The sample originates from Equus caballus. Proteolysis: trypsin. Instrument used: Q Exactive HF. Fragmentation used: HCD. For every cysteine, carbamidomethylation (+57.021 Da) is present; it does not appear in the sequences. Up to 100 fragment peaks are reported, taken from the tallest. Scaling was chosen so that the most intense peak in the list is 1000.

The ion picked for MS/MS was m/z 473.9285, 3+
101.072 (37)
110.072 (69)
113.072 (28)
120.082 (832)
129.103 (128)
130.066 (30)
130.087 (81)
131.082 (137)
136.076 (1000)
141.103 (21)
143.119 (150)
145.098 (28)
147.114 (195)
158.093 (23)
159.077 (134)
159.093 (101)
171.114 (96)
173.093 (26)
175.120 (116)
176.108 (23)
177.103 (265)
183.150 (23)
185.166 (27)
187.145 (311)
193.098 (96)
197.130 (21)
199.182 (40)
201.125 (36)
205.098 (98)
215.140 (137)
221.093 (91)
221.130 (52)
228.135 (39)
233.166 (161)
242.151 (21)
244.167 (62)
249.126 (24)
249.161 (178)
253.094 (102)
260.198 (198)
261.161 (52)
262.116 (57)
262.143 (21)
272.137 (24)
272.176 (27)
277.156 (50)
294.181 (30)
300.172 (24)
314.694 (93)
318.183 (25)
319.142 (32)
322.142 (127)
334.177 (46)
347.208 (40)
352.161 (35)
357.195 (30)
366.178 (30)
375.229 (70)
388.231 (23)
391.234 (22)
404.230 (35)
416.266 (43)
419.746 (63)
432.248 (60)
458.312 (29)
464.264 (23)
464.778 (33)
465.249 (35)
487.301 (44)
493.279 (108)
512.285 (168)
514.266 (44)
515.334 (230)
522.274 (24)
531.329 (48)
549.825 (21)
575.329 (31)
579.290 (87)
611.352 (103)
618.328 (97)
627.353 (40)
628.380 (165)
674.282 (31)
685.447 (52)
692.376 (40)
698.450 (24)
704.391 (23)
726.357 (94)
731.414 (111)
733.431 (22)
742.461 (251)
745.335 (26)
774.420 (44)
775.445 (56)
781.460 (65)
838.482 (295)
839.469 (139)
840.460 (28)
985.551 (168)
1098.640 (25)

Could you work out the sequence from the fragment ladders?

Precursor m/z = 473.9285, charge = 3+, neutral mass = 1418.764 Da.

Stepping through the y ions from the C-terminus, beginning from water plus a proton (19.018):
y1 147.114: +128.096 = K
y2 260.198: +113.084 = L/I
y3 375.229: +115.031 = D
y4 512.285: +137.056 = H
y5 611.352: +99.067 = V
y7 781.460: +170.108 = perhaps A + V, or G + L/I (order unknown)
y8 838.482: +57.022 = G
y9 985.551: +147.069 = F
y10 1098.640: +113.089 = L/I
Last y ion to whole peptide (MH+): 321.13 = a gap of unknown composition

b series, N-terminal end first, starting from the mass of a proton (1.007):
b2 159.077: +158.070 = perhaps A + S, or G + T (order unknown)
b3 322.142: +163.065 = Y

These steps get as far as [158.070 Da]YLFG[170.108 Da]VHDLK, leaving the gaps open. L = Leu or Ile.

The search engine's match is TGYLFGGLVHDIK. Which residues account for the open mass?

Gap 158.070 -> TG (158.069)
Gap 170.108 -> GL (170.106)
Peptide mass: 1418.756 Da (calculated).

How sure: 0.99
Peak assignments: 110.072 immonium H, 120.082 immonium F, 129.103 y1-H2O, 130.087 y1-NH3, 131.082 a2, 136.076 immonium Y, 143.119 internal GL-CO, 147.114 y1, 159.077 b2, 171.114 internal GL, 177.103 internal FG-CO, 193.098 internal GY-CO, 205.098 internal FG, 221.093 internal GY, 228.135 internal GGL, 233.166 internal LF-CO, 249.161 internal YL-CO, 253.094 internal HD, 260.198 y2, 261.161 internal LF, 277.156 internal YL, 318.183 internal LFG, 322.142 b3, 334.177 internal GYL, 352.161 internal VHD, 366.178 internal HDI, 375.229 y3, 391.234 y7++, 419.746 y8++, 465.249 internal LVHD, 493.279 y9++, 512.285 y4, 549.825 y10++, 611.352 y5, 781.460 y7, 838.482 y8, 985.551 y9, 1098.640 y10